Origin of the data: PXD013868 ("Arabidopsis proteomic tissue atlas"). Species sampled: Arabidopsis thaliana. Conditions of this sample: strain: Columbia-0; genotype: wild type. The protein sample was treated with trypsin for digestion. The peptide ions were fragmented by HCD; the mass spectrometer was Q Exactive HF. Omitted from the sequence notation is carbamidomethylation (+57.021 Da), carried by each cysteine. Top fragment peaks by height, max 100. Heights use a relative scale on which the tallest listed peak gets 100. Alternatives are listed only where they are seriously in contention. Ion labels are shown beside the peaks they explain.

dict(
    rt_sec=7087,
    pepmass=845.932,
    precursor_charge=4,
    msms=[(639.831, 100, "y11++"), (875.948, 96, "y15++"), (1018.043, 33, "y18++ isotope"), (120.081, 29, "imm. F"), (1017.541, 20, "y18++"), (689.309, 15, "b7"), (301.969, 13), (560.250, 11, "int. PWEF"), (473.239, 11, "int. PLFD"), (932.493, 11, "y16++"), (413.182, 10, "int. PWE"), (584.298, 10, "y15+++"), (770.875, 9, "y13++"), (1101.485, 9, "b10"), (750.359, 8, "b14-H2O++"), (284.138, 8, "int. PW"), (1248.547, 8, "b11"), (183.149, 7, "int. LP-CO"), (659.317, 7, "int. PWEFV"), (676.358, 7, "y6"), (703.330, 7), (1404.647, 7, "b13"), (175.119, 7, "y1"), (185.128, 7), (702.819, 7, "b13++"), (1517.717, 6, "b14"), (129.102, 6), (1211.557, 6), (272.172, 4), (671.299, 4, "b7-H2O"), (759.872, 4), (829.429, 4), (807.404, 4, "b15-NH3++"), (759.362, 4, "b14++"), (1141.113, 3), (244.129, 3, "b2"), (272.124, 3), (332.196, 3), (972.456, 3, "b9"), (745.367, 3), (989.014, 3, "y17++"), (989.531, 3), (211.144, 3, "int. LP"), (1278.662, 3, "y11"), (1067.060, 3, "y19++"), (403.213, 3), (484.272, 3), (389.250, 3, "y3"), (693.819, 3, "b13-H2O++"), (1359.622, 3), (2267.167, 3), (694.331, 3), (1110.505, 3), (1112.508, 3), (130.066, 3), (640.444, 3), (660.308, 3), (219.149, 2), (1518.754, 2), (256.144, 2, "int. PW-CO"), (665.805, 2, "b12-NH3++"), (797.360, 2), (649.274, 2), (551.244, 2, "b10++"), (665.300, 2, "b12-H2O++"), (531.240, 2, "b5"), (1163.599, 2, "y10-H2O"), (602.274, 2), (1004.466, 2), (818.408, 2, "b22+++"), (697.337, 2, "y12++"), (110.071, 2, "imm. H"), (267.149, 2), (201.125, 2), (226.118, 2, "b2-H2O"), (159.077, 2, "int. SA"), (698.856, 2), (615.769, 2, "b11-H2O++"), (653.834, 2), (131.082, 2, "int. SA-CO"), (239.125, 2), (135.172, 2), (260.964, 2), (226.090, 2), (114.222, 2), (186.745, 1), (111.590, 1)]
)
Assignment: DKESAGTPWEFVGLLPLFDPPRHDSAETIR (prob. 99%)
Calculated mass: 3379.6837 Da; Backbone bonds with an ion: 17 of 29; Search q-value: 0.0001; Neutral mass: 3379.699 Da; Residues the ladder does not order: D1-K2, E3-A5, G6-T7, P8-W9, P16-L17, P20-R22, H23-D24, S25-E27, T28-I29